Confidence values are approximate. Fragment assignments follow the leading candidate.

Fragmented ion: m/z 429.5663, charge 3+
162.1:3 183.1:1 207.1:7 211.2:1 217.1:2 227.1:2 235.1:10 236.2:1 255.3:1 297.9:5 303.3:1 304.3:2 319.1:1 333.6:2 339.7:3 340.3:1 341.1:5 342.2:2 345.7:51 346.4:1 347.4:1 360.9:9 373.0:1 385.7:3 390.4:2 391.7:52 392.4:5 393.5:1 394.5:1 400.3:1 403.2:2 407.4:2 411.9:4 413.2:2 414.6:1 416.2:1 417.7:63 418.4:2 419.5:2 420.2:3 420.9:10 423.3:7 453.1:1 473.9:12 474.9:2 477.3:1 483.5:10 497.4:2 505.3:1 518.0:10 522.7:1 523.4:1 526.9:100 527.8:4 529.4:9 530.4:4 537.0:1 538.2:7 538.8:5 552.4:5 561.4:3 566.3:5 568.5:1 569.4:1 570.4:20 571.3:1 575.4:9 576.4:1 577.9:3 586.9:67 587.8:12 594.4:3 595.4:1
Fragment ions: 526.9 = y10^2 | 570.4 = y11^2 | 235.1 = b2 | 518.0 = y10-18^2 | 483.5 = y9^2 | 207.1 = a2 | 594.4 = y5 | 390.4 = y7^2 | 497.4 = y4 | 595.4 = y5+i
Best candidate: FSSVSNAPPPKR
Assignment confidence: almost certain, 99%
Formula: C57H91N17O17 | Theoretical neutral mass: 1285.6779 Da | Precursor mass error: -0.6 ppm | Explained intensity: 28% | Residues the ladder does not order: V4-S5, N6-A7, P9-R12

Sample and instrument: Species: Magallana gigas. Sample conditions: material: gill mitochondria; extract: phosphoprotein-enriched mitochondrial proteins. The proteins underwent trypsin digestion. Fragment m/z values are accurate only to about 0.5.